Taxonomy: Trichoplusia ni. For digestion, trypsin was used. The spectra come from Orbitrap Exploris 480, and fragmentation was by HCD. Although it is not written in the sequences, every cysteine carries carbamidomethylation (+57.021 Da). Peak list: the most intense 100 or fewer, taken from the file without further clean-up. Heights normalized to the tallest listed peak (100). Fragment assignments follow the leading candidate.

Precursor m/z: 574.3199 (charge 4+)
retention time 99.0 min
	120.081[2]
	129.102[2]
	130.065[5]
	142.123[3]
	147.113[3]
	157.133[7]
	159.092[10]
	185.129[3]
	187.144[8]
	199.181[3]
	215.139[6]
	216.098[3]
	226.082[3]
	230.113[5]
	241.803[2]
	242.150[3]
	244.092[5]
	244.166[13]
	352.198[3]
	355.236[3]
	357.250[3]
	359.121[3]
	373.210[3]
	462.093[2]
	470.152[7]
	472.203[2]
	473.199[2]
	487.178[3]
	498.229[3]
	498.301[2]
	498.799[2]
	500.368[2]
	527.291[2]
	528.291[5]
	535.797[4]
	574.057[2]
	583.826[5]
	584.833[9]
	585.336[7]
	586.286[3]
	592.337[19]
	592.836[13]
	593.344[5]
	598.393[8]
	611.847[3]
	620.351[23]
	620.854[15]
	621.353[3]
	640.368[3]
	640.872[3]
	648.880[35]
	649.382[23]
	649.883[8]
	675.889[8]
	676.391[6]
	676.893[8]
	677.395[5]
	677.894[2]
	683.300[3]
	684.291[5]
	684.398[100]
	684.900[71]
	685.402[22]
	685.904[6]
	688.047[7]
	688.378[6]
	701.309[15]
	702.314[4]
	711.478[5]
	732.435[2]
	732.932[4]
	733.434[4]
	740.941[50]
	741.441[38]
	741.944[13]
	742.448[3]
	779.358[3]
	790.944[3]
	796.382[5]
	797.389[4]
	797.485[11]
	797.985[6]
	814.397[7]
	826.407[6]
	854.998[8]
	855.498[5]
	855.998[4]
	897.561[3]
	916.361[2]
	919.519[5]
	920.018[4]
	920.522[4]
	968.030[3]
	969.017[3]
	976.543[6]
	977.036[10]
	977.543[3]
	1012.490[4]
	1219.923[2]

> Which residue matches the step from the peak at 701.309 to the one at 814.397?
Observed 113.088, residue mass 113.084, matched to leucine or isoleucine (L/I).

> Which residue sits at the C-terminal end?
Lysine [K].

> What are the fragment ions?
m/z 129.102: y(1)-H2O
m/z 147.113: y(1)
m/z 157.133: internal LA-CO
m/z 159.092: W immonium
m/z 185.129: internal LA
m/z 187.144: a(2)
m/z 215.139: b(2)
m/z 216.098: internal NE-CO
m/z 226.082: internal NE-H2O
m/z 230.113: internal TQ
m/z 242.150: internal LQ
m/z 244.092: internal NE
m/z 355.236: internal LLQ
m/z 359.121: internal NED
m/z 373.210: y(3)
m/z 472.203: internal NEDL
m/z 473.199: internal TQNE
m/z 487.178: internal QNED
m/z 535.797: y(8) 2+
m/z 583.826: y(9)-NH3 2+
m/z 586.286: b(5)
m/z 592.337: y(9) 2+
m/z 592.836: y(9) 2+ M+1
m/z 640.368: y(10)-NH3 2+
m/z 640.872: y(10)-NH3 2+ M+1
m/z 648.880: y(10) 2+
m/z 649.382: y(10) 2+ M+1
m/z 649.883: y(10) 2+ M+2
m/z 675.889: y(11)-NH3 2+
m/z 676.391: y(11)-NH3 2+ M+1
m/z 676.893: y(11)-NH3 2+ M+2
m/z 677.395: y(11)-NH3 2+ M+3
m/z 683.300: b(6)-H2O
m/z 684.291: b(6)-NH3
m/z 684.398: y(11) 2+
m/z 684.900: y(11) 2+ M+1
m/z 685.402: y(11) 2+ M+2
m/z 685.904: y(11) 2+ M+3
m/z 701.309: b(6)
m/z 702.314: b(6) M+1
m/z 732.435: y(12)-NH3 2+
m/z 732.932: y(12)-NH3 2+ M+1
m/z 733.434: y(12)-NH3 2+ M+2
m/z 740.941: y(12) 2+
m/z 741.441: y(12) 2+ M+1
m/z 741.944: y(12) 2+ M+2
m/z 742.448: y(12) 2+ M+3
m/z 796.382: b(7)-H2O
m/z 797.389: b(7)-H2O M+1
m/z 797.485: y(13) 2+
m/z 797.985: y(13) 2+ M+1
m/z 814.397: b(7)
m/z 854.998: y(14) 2+
m/z 855.498: y(14) 2+ M+1
m/z 855.998: y(14) 2+ M+2
m/z 919.519: y(15) 2+
m/z 920.018: y(15) 2+ M+1
m/z 920.522: y(15) 2+ M+2
m/z 968.030: y(16)-NH3 2+
m/z 976.543: y(16) 2+

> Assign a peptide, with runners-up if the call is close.
LTQNEDLLALLQWRARPEK - 99%

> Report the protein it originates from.
Dedicator of cytokinesis protein 3 isoform X1 (LOC113502591, A0A7E5WH49), residues 621 to 639.

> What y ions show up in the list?
y1, y3, y8, y9, y10, y11, y12, y13, y14, y15 and y16.

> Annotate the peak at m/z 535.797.
What appears at m/z 535.797 is y(8) 2+, namely the last 8 residues (QWRARPEK), charge 2+.

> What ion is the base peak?
m/z 684.398 represents y(11) 2+, namely the last 11 residues (ALLQWRARPEK), charge 2+.